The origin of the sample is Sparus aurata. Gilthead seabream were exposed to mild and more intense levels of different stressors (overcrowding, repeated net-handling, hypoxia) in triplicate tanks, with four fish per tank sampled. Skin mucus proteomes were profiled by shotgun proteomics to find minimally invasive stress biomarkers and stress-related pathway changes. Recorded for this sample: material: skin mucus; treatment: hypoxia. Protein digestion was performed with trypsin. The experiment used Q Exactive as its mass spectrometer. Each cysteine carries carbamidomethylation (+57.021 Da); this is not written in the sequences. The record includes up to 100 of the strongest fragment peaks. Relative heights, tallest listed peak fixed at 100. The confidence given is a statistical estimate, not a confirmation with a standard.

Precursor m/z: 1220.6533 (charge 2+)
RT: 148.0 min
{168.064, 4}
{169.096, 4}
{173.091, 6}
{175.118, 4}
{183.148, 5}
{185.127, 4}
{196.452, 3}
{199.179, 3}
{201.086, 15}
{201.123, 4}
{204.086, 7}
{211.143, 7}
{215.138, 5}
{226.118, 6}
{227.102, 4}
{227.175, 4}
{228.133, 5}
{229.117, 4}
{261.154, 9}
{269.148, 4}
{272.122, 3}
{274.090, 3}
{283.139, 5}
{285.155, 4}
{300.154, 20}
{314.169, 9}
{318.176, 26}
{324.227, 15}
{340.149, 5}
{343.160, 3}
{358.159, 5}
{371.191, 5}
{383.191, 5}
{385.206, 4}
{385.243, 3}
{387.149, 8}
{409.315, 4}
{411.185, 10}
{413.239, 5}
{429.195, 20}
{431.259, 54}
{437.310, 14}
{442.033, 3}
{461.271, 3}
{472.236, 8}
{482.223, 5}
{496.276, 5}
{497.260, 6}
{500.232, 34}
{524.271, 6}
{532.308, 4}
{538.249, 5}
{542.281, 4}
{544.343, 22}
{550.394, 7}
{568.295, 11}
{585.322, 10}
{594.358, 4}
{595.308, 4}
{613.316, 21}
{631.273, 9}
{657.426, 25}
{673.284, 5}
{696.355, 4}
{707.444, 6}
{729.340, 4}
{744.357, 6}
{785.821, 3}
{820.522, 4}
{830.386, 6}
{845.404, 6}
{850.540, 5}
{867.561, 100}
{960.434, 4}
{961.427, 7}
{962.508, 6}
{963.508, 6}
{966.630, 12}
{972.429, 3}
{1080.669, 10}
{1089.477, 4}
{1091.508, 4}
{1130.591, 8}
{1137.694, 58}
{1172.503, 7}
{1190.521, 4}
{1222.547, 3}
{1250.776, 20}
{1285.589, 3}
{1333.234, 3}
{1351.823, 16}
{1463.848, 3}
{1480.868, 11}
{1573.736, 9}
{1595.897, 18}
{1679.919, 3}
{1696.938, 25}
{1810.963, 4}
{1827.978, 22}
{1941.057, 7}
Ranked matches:
- AELDALMTDETIGNVPILILGNK [0.99]
Mods: none; Elemental formula: C107H182N26O36S; Monoisotopic mass: 2439.2931 Da; Explained intensity: 77%; Cleavages seen: 19 of 22; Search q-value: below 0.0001; Organism: Sparus aurata; Measured neutral mass: 2439.292 Da
Fragment matches: 261.15 y2 +NK | 318.18 y3 +G | 431.26 y4 +L | 544.34 y5 +I | 657.43 y6 +L | 867.56 y8 +PI | 966.63 y9 +V | 1080.67 y10 +N | 1137.69 y11 +G | 1250.78 y12 +I | 1351.82 y13 +T | 1480.87 y14 +E | 1595.90 y15 +D | 1696.94 y16 +T | 1827.98 y17 +M | 1941.06 y18 +L | 201.09 b2 +AE | 314.17 b3 +L | 429.20 b4 +D | 500.23 b5 +A | 613.32 b6 +L | 744.36 b7 +M | 845.40 b8 +T | 960.43 b9 +D | 1089.48 b10 +E | 1190.52 b11 +T | 1573.74 b15 | 850.54 y8-NH3 | 1463.85 y14-NH3 | 1679.92 y16-NH3 | 1810.96 y17-NH3 | 411.19 b4-H2O | 482.22 b5-H2O | 595.31 b6-H2O | 1172.50 b11-H2O | 1285.59 b12-H2O | 173.09 a2 | 472.24 a5 | 585.32 a6 | 183.15 int(PI-CO) | 185.13 int(AL) | 199.18 int(IL-CO) | 201.12 int(LD-CO) | 211.14 int(PI) | 215.14 int(TI) | 227.18 int(IL) | 229.12 int(LD) | 285.16 int(IGN) | 300.15 int(LDA) | 324.23 int(PIL) | 340.15 int(ELD-H2O) | 358.16 int(ELD) | 413.24 int(LDAL) | 437.31 int(PILI) | 550.39 int(PILIL)